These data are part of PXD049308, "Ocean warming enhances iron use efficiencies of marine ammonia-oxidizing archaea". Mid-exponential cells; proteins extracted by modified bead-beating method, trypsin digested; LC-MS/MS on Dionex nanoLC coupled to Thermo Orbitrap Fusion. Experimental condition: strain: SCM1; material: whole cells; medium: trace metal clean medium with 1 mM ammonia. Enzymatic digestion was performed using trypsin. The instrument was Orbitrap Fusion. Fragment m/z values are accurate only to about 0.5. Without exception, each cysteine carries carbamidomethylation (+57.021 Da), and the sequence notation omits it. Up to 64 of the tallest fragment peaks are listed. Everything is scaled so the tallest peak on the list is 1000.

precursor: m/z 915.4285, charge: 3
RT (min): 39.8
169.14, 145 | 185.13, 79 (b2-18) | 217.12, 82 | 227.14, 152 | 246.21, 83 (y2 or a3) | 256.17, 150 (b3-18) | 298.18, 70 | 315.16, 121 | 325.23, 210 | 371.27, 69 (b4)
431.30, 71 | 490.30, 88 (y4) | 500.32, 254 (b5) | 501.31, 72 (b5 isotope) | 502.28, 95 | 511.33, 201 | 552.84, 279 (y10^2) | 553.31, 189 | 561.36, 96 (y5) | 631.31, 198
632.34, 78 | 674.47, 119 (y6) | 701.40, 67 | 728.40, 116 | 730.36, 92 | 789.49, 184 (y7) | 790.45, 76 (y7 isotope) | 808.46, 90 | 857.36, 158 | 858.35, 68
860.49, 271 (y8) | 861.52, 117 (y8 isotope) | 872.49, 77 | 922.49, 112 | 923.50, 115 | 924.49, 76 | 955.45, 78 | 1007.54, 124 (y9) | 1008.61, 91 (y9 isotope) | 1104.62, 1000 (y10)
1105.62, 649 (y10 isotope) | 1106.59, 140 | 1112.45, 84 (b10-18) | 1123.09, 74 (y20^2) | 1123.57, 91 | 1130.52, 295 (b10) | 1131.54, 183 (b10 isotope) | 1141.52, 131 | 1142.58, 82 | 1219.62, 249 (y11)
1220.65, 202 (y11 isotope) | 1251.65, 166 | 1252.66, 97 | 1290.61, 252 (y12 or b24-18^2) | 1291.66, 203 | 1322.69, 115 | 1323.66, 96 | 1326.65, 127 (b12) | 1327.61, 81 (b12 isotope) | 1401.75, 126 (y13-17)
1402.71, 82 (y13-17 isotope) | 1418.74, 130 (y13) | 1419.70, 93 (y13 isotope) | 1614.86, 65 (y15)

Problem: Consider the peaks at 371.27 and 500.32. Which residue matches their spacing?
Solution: Peak-to-peak difference 129.05; matches glutamate (E), residue mass 129.04.

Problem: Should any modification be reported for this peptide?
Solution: Yes. Modification list: oxidation on M8.

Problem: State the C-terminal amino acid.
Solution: K, lysine.

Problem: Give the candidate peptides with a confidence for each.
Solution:
#1 TTAPEPQM[Oxidation]EEPVQADPFADLADEVK, 99%

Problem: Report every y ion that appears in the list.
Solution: y4, y5, y6, y7, y8, y9, y10, y11, y13, y15 and y20.